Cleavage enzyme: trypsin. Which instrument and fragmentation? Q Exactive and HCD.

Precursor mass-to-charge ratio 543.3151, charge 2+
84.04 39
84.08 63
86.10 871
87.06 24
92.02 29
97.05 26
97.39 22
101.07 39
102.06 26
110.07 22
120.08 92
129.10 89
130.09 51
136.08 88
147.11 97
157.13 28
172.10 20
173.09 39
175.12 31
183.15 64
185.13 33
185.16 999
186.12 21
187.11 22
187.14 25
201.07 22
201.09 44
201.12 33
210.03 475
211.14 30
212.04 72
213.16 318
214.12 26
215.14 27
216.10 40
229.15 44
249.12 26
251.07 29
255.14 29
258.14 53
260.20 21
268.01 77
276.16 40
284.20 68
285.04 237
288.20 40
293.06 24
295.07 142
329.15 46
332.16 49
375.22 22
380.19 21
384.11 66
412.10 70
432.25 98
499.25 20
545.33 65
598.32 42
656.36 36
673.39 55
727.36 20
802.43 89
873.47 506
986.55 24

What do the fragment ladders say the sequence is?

Precursor m/z 543.3151 at 2+ works out to 1084.616 Da neutral mass.

The y series goes from the C-terminus, and its starting value is water plus a proton (19.018):
y1 147.11: +128.09 = K
y2 276.16: +129.05 = E
y3 375.22: +99.06 = V
y4 432.25: +57.03 = G
y5 545.33: +113.08 = L/I
y6 673.39: +128.06 = Q
y7 802.43: +129.04 = E
y8 873.47: +71.04 = A
y9 986.55: +113.08 = L/I
The last y ion falls 99.07 short of MH+, which corresponds to V

We read the b series from the N-terminus, starting from a proton (1.007):
b2 213.16: +212.15 = a gap consistent with L/I + V
b3 284.20: +71.04 = A

Assigned peptide VIAEQLGVEK, theoretical mass 1084.613 Da. Caveat: nothing in these steps tells L from I.

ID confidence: very high
Matched peaks:
- 84.04: imm. E-18
- 84.08: imm. K-17
- 86.10: imm. L/I
- 101.07: imm. Q
- 102.06: imm. E
- 129.10: y1-18
- 130.09: y1-17
- 147.11: y1
- 157.13: internal IA-28
- 173.09: internal AE-28
- 185.13: internal IA
- 185.16: a2
- 201.09: internal AE
- 213.16: b2
- 258.14: y2-18
- 276.16: y2
- 284.20: b3
- 329.15: internal AEQ
- 375.22: y3
- 432.25: y4
- 545.33: y5
- 656.36: y6-17
- 673.39: y6
- 802.43: y7
- 873.47: y8
- 986.55: y9